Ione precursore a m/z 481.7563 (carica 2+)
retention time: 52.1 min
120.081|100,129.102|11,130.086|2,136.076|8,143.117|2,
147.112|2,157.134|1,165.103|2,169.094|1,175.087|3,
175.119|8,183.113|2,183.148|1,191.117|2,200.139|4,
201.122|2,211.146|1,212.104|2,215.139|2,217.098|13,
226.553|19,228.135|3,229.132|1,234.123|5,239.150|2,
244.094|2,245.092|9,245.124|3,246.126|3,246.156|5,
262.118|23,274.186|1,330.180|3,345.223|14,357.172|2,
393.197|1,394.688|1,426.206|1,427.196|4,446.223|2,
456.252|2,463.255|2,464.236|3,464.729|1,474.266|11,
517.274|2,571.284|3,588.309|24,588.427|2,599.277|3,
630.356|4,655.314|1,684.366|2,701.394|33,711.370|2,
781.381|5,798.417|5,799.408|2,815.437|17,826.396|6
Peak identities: imm F at 120.08; internal-NL-CO at 200.14; internal-NL at 228.14; y2-NH3 at 229.13; a2 at 234.12; internal-NE at 244.09; b2-NH3 at 245.09; y2 at 246.16; b2 at 262.12; y3 at 345.22; y4-H2O at 456.25; y4 at 474.27; y5-NH3 at 571.28; y5 at 588.31; y6-NH3 at 684.37; y6 at 701.39; y7 at 815.44
Best candidate: FNLNEVRA
Posterior probability: 99%
Modified residues: none | Chemical formula: C42H67N13O13 | Precursor mass error: -0.1 ppm | Bonds covered: 6 of 7 | Source protein: ABC-type dipeptide transport system, periplasmic component (Ferpe_0761, H9UBI5) | Species: Fervidobacterium pennivorans | Precursor neutral mass: 961.498 Da | Peptide ends: one end was not made by the enzyme | Residues whose order the peaks leave open: R7-A8

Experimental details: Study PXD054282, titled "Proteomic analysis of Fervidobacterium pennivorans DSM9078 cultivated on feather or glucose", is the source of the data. In terms of species, the sample is from Fervidobacterium pennivorans DSM 9078. Conditions of this sample: strain: DSM 9078; genome: CP003260. Enzymatic digestion was performed using trypsin. Mass spectrometer used: Orbitrap Exploris 480.